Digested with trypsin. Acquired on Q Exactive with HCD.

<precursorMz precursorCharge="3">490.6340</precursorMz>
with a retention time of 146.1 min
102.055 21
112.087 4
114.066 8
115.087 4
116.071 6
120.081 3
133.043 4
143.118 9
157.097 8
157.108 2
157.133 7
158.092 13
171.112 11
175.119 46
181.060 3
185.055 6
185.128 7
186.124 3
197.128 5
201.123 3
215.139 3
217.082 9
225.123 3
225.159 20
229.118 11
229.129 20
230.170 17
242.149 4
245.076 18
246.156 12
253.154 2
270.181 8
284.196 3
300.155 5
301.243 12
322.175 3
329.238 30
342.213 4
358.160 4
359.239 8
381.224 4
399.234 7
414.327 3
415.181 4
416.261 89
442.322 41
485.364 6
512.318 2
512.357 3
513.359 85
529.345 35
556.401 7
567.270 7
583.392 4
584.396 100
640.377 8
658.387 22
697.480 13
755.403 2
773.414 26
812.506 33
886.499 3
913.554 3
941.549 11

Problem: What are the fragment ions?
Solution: 175.12: y1, 246.16: y2, 359.24: y3, 416.26: y4, 529.35: y5, 658.39: y6, 773.41: y7, 886.50: y8, 381.22: y11+++, 329.24: b1, 442.32: b2, 513.36: b3, 584.40: b4, 697.48: b5, 812.51: b6, 941.55: b7, 157.11: y1-H2O, 158.09: y1-NH3, 229.13: y2-NH3, 342.21: y3-NH3, 399.23: y4-NH3, 512.32: y5-NH3, 640.38: y6-H2O, 755.40: y7-H2O, 301.24: a1, 414.33: a2, 485.36: a3, 556.40: a4, 913.55: a7, 143.12: internal LG-CO, 157.13: internal LA-CO, 171.11: internal LG, 185.13: internal LA, 201.12: internal LD-CO, 217.08: internal DE-CO, 229.12: internal LD, 242.15: internal GLA, 245.08: internal DE, 284.20: internal LGL, 300.16: internal ALD, 358.16: internal LDE, 415.18: internal DELG, 102.06: imm E, 112.09: imm R-NH3, 230.17: tag ion

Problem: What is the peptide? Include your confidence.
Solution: [TMT6plex]-VLAALDELGLAR (confidence 0.99)